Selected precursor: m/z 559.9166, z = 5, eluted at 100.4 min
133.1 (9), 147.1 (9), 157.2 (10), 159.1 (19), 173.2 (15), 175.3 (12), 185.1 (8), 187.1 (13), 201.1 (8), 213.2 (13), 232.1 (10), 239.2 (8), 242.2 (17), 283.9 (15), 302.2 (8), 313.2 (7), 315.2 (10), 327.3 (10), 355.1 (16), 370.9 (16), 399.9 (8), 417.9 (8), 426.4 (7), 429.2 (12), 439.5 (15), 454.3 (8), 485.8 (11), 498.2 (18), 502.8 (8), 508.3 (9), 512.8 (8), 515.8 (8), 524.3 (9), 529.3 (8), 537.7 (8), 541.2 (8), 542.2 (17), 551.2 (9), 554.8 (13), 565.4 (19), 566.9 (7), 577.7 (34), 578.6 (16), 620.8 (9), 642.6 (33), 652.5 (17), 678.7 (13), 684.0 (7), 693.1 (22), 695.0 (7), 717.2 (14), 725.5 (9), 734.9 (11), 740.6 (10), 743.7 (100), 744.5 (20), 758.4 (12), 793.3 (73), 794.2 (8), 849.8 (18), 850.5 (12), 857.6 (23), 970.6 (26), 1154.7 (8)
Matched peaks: {"147.1": "y1 +K", "970.6": "y8", "485.8": "y8^2+", "1154.7": "y10 +AL", "577.7": "y10^2+", "642.6": "y11^2+ +E", "693.1": "y12^2+ +T", "743.7": "y13^2+ +T", "793.3": "y14^2+ +V", "849.8": "y15^2+ +L", "566.9": "y15^3+", "173.2": "b2 +TA", "758.4": "b8", "529.3": "b5 or y14^3+", "857.6": "y7 or b9"}
Candidate sequences:
* TALQDAASVAGLLVTTEALIAERPKEK	very strong, 99%
Modifications: none
Elemental formula: C122H211N33O41
Theoretical neutral mass: 2794.5440 Da
Precursor error: +0.9 ppm
Share of listed intensity explained: 42%
Stretches of unproven order: T1-A2, L3-S8, V9-L12, A18-L19, I20-E26

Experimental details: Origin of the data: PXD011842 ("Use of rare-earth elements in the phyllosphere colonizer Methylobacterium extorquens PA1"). The sample was prepared from Methylorubrum extorquens PA1. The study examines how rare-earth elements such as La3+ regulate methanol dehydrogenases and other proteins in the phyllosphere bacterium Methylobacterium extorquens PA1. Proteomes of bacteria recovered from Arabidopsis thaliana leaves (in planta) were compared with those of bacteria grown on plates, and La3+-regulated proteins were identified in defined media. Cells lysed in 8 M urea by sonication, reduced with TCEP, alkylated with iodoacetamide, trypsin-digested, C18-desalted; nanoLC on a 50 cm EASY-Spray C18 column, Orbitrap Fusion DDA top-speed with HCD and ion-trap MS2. The sample: strain: PA1; material: bacterial cells; setting: in planta (Arabidopsis thaliana phyllosphere). Proteins were cut into peptides with trypsin. MS/MS on Orbitrap Fusion, fragmentation by HCD. MS2 resolution: low (0.5 m/z tolerance).